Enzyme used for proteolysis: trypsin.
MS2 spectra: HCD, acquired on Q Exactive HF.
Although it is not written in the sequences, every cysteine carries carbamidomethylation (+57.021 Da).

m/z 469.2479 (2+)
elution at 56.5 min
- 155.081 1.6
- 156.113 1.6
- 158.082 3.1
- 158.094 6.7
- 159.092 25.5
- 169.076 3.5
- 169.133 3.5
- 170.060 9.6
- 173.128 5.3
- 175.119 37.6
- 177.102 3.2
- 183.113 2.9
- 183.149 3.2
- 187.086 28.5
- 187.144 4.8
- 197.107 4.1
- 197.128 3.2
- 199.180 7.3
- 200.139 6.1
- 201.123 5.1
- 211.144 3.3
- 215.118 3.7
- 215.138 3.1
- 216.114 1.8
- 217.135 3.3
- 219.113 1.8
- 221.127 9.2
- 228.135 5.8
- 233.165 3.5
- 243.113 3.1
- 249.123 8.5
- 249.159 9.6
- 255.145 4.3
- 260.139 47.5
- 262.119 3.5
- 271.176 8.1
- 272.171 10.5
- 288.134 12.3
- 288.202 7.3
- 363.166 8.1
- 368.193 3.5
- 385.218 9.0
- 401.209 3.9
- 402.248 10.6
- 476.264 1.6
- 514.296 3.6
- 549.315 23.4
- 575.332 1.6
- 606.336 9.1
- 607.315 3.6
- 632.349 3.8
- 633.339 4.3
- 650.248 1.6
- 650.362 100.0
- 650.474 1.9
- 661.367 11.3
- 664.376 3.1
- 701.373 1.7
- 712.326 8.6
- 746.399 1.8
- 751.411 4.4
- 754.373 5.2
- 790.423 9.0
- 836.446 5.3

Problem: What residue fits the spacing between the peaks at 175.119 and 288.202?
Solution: Observed 113.083, residue mass 113.084, matched to leucine or isoleucine (L/I).

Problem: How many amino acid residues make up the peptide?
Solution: 7 residues.

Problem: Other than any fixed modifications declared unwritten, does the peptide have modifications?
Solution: None to report.

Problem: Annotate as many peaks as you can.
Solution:
158.094	y1-NH3
159.092	immonium W
175.119	y1
200.139	internal-NL-CO
221.127	internal-TF-CO
228.135	internal-NL
249.123	internal-TF
260.139	a2
262.119	internal-FN
271.176	y2-NH3
288.134	b2
288.202	y2
363.166	internal-TFN
385.218	y3-NH3
402.248	y3
549.315	y4
632.349	y5-H2O
633.339	y5-NH3
650.362	y5
836.446	y6

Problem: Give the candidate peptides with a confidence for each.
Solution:
#1 TWTFNLR - firm

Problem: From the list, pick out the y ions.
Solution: y1, y2, y3, y4, y5 and y6.

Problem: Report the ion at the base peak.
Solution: m/z 650.362, ion y5, the last 5 residues (TFNLR), charge 1+.

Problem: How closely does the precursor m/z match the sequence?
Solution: m/z (calc) = 469.2482; error = -0.5 ppm.